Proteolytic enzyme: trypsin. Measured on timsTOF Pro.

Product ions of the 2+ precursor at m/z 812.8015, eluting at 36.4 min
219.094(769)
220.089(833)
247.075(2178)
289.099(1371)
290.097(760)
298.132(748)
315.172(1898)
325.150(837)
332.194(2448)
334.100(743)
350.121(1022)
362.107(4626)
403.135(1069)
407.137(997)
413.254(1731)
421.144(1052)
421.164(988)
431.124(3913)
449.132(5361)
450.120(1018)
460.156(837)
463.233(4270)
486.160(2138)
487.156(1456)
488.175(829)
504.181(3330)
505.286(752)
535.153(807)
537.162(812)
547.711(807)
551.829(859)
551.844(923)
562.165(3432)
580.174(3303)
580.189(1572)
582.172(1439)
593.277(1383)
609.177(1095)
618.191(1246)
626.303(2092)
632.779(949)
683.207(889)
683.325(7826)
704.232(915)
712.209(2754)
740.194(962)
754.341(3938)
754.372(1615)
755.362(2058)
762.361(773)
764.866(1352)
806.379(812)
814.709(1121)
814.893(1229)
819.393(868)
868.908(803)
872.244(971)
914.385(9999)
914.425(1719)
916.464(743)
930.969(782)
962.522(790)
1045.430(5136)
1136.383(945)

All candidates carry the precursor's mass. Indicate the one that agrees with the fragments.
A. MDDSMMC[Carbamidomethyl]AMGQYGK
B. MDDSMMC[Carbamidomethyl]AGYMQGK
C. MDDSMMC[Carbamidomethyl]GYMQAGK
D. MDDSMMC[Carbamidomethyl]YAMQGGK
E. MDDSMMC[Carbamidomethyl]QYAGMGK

Answer: B
b and y ions that find a matching peak: 8 for A, 11 for B, 7 for C, 7 for D and 9 for E.

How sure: 0.99
Matched peaks:
- b2, 247.08
- int(C[Carbamidomethyl]AG), 289.10
- y3-NH3, 315.17
- y3, 332.19
- int(SMM), 350.12
- b3, 362.11
- b4-H2O, 431.12
- b4, 449.13
- y4, 463.23
- b5-H2O, 562.17
- b5, 580.17
- y5, 626.30
- y6, 683.33
- y7, 754.34
- y8, 914.39
- y9, 1045.43